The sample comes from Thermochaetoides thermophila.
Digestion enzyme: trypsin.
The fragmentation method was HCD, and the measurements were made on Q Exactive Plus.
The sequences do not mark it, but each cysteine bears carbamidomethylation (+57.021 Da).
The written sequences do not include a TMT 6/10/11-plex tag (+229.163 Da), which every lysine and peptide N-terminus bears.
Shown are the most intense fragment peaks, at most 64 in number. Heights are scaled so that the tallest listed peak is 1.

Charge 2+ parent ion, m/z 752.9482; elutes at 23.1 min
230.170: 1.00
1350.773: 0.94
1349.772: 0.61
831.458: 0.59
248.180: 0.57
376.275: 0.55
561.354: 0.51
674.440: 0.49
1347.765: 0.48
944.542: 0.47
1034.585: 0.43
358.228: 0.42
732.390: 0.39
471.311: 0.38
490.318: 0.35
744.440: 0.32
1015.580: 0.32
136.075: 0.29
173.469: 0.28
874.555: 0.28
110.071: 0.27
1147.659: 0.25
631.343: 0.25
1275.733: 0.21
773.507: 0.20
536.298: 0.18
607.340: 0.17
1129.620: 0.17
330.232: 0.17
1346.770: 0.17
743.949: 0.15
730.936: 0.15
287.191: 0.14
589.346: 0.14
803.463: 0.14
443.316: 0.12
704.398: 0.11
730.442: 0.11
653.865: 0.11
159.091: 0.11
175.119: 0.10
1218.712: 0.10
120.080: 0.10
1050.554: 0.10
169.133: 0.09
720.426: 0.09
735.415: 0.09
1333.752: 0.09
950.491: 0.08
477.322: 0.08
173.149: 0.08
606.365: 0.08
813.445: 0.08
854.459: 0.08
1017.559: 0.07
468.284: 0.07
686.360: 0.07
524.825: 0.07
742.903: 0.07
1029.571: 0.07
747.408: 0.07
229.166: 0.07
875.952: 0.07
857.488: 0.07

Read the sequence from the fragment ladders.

The precursor has m/z 752.9482 and charge 2+, which gives a neutral mass of 1503.882 Da.

y ladder, starting at 19.018 for water plus a proton, read from the C-terminus:
y1 376.275: +357.257 = K(+229.16)
y2 490.318: +114.043 = N
y3 561.354: +71.036 = A
y4 674.440: +113.086 = L/I
y5 773.507: +99.067 = V
y6 874.555: +101.048 = T
y7 1034.585: +160.030 = C(+57.02)
y8 1147.659: +113.074 = L/I
y9 1218.712: +71.053 = A
Gap from the last y ion to MH+: 286.18 = G with the terminal +229.16

b series, N-terminal end first, starting from the mass of a proton (1.007):
b1 287.191: +286.184 = G with the terminal +229.16
b2 358.228: +71.037 = A
b3 471.311: +113.083 = L/I
b4 631.343: +160.032 = C(+57.02)
b5 732.390: +101.047 = T
b6 831.458: +99.068 = V
b7 944.542: +113.084 = L/I
b8 1015.580: +71.038 = A
b9 1129.620: +114.040 = N
Mass difference, last b ion to MH+ minus H2O: 357.26 = K(+229.16)

Assigned peptide GAICTVLANK, theoretical mass 1503.885 Da. The steps do not tell L from I, so the letters chosen there are not shown by the ladders.

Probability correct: 0.99
What each peak is: 230.170 is whole tag | 287.191 is b1+ | 330.232 is a2+ | 358.228 is b2+ | 376.275 is y1+ | 443.316 is a3+ | 471.311 is b3+ | 490.318 is y2+ | 561.354 is y3+ | 631.343 is b4+ | 674.440 is y4+ | 704.398 is a5+ | 732.390 is b5+ | 743.949 is prec-H2O++ | 744.440 is prec-NH3++ | 773.507 is y5+ | 803.463 is a6+ | 813.445 is b6-H2O+ | 831.458 is b6+ | 874.555 is y6+ | 944.542 is b7+ | 1015.580 is b8+ | 1017.559 is y7-NH3+ | 1034.585 is y7+ | 1129.620 is b9+ | 1147.659 is y8+ | 1218.712 is y9+